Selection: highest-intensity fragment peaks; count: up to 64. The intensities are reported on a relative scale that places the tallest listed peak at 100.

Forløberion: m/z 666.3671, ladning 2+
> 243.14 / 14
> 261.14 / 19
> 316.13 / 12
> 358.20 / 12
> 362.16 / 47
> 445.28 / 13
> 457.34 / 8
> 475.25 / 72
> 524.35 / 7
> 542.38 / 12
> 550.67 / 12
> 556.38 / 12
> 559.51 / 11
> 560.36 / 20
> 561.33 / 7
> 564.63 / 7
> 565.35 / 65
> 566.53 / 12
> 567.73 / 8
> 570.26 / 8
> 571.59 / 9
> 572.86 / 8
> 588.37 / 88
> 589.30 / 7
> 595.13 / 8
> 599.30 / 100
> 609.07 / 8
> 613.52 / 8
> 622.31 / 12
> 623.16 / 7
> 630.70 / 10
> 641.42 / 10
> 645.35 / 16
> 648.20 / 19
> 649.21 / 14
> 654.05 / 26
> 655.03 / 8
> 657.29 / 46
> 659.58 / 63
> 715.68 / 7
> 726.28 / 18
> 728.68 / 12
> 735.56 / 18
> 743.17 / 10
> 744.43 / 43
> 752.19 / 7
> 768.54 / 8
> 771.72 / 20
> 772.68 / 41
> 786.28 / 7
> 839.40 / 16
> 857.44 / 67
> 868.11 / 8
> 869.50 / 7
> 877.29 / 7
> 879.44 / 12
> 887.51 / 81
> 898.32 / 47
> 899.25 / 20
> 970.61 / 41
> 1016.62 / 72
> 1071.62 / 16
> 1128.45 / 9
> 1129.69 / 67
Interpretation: AMLEDLAILTGGK
Assignment confidence: 0.50
Other contenders: AMLEDIAILTGGK (0.50)
Fragment matches (best match): 588.37: y6, 887.51: y9, 475.25: y5, 1016.62: y10, 857.44: b8, 1129.69: y11, 565.35: y11^2, 659.58: y7, 362.16: y4, 657.29: precursor-H2O^2, 744.43: b7, 970.61: b9, 772.68: y8, 560.36: b5, 261.14: y3, 726.28: b7-H2O, 1071.62: b10, 839.40: b8-H2O, 243.14: y3-H2O, 445.28: b4, 316.13: b3, 542.38: b5-H2O, 641.42: y7-H2O, 1128.45: b11, 570.26: y6-H2O, 457.34: y5-H2O, 589.30: y6 iso1, 561.33: b5 iso1, 869.50: y9-H2O

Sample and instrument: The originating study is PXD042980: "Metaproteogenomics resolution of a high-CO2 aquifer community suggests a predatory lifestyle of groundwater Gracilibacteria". Sample details: organism: groundwater microbial community; material: filtered groundwater biomass; setting: high-CO2 cold-water geyser groundwater; extract: SDS protein extract, in-gel tryptic digest. Enzymatic digestion was performed using trypsin. The mass spectrometer used was LTQ Orbitrap Elite, with CID as the fragmentation method. Fragment m/z values are accurate only to about 0.5.